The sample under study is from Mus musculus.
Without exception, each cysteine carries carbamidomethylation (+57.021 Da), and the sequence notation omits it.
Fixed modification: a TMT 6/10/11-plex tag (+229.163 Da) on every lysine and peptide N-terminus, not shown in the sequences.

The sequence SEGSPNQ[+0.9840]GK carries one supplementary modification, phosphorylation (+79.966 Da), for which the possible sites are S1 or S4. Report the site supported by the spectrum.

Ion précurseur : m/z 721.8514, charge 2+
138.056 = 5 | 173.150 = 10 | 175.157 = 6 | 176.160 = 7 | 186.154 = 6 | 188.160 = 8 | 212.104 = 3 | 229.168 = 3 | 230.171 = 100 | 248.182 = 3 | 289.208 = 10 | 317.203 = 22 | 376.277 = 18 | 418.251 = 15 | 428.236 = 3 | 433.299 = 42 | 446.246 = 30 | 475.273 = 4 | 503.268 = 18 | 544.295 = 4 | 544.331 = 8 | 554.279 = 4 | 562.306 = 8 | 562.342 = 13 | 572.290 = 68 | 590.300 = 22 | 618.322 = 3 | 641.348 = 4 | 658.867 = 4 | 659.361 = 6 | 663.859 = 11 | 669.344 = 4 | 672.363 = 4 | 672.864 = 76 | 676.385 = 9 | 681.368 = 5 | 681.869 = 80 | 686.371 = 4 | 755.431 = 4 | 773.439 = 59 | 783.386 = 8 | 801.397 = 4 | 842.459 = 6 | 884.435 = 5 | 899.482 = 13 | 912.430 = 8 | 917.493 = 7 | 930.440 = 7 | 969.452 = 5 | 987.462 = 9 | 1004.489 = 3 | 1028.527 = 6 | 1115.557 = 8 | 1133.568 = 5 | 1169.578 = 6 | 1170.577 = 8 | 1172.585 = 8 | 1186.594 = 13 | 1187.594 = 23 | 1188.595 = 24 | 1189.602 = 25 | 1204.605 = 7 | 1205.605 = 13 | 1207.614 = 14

Answer: S4 (SEGS[+79.9663]PNQ[+0.9840]GK). The ions b1 at 317.203, b2 at 446.246 and b3 at 503.268 fit S4 and not S1.

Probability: 99%
Fragment annotation: PN internal at 212.10; whole tag at 230.17; a1 at 289.21; b1 at 317.20; y1 at 376.28; a2 at 418.25; b2-18 at 428.24; y2 at 433.30; b2 at 446.25; a3 at 475.27; b3 at 503.27; y3-18 at 544.33; y3 at 562.34; b4-98 at 572.29; y4-17 at 659.36; b5-98 at 669.34; p-98^2 at 672.86; y4 at 676.39; y5 at 773.44; b6-98 at 783.39; y6-98 at 842.46; y7-98 at 899.48; b7-98 at 912.43; b8-98 at 969.45; y8-98 at 1028.53